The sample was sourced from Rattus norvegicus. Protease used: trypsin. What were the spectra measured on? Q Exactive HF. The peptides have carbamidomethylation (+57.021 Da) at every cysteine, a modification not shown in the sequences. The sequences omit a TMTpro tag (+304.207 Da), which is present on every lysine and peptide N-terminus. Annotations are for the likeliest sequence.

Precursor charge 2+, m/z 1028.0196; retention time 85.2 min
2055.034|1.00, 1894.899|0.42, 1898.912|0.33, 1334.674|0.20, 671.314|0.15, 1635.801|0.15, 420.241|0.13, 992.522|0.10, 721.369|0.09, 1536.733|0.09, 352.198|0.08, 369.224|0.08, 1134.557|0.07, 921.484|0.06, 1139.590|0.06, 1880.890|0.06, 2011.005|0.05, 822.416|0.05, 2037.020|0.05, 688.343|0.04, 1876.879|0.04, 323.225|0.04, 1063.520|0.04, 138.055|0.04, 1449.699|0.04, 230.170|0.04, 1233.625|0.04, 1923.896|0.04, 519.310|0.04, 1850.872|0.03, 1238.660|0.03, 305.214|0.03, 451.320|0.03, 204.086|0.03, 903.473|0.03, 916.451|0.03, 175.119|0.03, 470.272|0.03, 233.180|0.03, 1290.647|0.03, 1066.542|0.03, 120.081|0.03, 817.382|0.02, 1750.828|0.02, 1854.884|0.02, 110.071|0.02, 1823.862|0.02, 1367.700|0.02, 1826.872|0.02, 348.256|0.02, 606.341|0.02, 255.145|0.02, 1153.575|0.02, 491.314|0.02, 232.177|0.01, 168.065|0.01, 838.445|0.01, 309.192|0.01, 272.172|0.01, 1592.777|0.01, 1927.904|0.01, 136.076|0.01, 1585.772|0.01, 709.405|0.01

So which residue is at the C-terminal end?
Residue: arginine (R).

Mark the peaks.
m/z 175.119: y1+
m/z 272.172: y2+
m/z 369.224: y3+
m/z 470.272: y4+
m/z 688.343: y5+
m/z 817.382: y6+
m/z 916.451: y7+
m/z 1063.520: y8+
m/z 1134.557: y9+
m/z 1233.625: y10+
m/z 1334.674: y11+
m/z 1449.699: y12+
m/z 1536.733: y13+
m/z 1635.801: y14+
m/z 420.241: b1+
m/z 519.310: b2+
m/z 606.341: b3+
m/z 721.369: b4+
m/z 822.416: b5+
m/z 921.484: b6+
m/z 992.522: b7+
m/z 1139.590: b8+
m/z 1238.660: b9+
m/z 1367.700: b10+
m/z 1585.772: b11+
m/z 255.145: y2-NH3+
m/z 352.198: y3-NH3+
m/z 671.314: y5-NH3+
m/z 903.473: b6-H2O+
m/z 491.314: a2+
m/z 2055.034: parent+
m/z 120.081: imm. F
m/z 305.214: whole tag

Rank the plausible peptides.
DVSDTVAFVEW[+31.9898]TPPR (0.90)